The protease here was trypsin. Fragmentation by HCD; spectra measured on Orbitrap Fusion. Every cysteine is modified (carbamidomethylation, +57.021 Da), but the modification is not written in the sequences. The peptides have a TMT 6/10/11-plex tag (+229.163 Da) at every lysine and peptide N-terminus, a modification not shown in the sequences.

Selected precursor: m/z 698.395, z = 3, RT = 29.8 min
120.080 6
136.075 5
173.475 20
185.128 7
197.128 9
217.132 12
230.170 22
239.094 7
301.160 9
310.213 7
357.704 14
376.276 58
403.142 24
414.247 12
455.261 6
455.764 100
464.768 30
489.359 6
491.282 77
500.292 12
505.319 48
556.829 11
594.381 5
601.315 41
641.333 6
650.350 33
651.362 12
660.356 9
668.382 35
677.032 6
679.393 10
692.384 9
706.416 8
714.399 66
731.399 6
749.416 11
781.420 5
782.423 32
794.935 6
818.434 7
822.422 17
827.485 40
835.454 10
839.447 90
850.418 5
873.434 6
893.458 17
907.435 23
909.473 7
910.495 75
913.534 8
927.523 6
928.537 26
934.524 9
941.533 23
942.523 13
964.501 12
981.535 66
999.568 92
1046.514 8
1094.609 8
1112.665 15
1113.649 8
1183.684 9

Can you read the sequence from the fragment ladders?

The precursor m/z of 698.395 at charge 3+ translates to a neutral mass of 2092.163 Da.

The y ladder begins at 19.018 (water plus a proton) and is read from the C-terminus:
y1 376.276: +357.258 = K(+229.16)
y2 505.319: +129.043 = E
y3 668.382: +163.063 = Y
y4 782.423: +114.041 = N
y5 839.447: +57.024 = G
y6 910.495: +71.048 = A
y7 981.535: +71.040 = A
y8 1094.609: +113.074 = L/I
Delta (MH+ - last y): 998.56 = a gap that this step does not resolve

b ladder (N-terminus first), start = proton (1.007):
b ion 601.315: +600.308 = a gap that this step does not resolve
b ion 714.399: +113.084 = L/I
b ion 827.485: +113.086 = L/I
b ion 928.537: +101.052 = T
b ion 999.568: +71.031 = A
b ion 1112.665: +113.097 = L/I
b ion 1183.684: +71.019 = A

So far the sequence reads [gap 600.308]LLTALAAGNYEK, with masses in place of the unread parts. L = Leu or Ile.

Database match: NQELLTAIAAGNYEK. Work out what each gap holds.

600.308 = [+229.1629]-NQE (calculated 600.307)
Calculated mass 2092.157 Da; observed 2092.163 Da.

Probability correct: 0.99
Peak labels: 136.075 -> imm Y | 185.128 -> internal AI | 230.170 -> whole tag | 376.276 -> y1 | 505.319 -> y2 | 601.315 -> b3 | 651.362 -> y3-17 | 668.382 -> y3 | 692.384 -> precursor-18^3+ | 714.399 -> b4 | 782.423 -> y4 | 822.422 -> y5-17 | 827.485 -> b5 | 839.447 -> y5 | 893.458 -> y6-17 | 910.495 -> y6 | 928.537 -> b6 | 964.501 -> y7-17 | 981.535 -> y7 | 999.568 -> b7 | 1094.609 -> y8 | 1112.665 -> b8 | 1183.684 -> b9